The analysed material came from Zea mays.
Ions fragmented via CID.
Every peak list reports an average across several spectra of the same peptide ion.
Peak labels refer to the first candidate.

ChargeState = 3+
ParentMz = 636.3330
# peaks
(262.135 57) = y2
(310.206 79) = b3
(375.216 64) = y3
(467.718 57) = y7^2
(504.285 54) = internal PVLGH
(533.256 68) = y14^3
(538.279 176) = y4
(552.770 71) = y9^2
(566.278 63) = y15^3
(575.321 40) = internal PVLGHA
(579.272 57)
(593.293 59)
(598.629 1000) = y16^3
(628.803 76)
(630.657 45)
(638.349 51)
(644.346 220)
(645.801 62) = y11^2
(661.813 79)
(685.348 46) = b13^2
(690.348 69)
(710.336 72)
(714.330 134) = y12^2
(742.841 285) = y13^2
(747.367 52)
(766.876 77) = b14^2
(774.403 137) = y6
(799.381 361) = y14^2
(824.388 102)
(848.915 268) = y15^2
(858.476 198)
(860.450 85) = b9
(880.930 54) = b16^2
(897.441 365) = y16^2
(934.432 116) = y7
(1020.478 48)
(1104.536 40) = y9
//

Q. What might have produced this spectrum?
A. IPVLGHADGIC(+57.02)HVYIDK
Probability: 99%
Also possible: n/a